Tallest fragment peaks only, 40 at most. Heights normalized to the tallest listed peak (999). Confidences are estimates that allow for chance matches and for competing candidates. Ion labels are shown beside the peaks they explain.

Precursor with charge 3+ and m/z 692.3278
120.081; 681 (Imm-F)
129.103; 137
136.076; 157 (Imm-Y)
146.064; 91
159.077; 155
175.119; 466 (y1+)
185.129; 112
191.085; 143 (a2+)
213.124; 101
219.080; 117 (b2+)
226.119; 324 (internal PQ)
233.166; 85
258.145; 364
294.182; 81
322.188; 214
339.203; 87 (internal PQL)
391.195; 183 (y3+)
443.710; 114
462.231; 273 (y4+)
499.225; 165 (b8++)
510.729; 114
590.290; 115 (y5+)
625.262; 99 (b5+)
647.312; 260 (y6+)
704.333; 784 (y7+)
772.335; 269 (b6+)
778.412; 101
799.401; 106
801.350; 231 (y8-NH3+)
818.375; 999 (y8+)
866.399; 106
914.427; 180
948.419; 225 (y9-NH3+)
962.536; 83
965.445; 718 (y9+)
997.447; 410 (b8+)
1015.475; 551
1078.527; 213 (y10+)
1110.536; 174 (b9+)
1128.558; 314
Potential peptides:
  MSYKDFPQLFNGGQATDR [0.99]
Monoisotopic mass: 2073.9578 Da
Precursor error: +1.8 ppm
Explained intensity: 70%
Bond coverage: 12 of 17
Source protein: Dolichyl-diphosphooligosaccharide--protein glycosyltransferase subunit STT3 (STT3, P39007)
Residues: 632-649
Species: Saccharomyces cerevisiae
Order not fixed by the main ion series: M1-S2, Y3-D5, P7-Q8, T16-D17

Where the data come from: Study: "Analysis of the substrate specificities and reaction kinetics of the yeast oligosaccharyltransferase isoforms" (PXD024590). Taxonomy: Saccharomyces cerevisiae. Conditions of this sample: strain: BY4742 derivative; material: purified oligosaccharyltransferase complex; genotype: OST3 complex only (ost6 deletion, OST3 overexpression, OST4-1D4 tag); extract: tryptic peptides, EndoH deglycosylated. Digestion of the proteins employed trypsin. Instrument and fragmentation method: Q Exactive, HCD.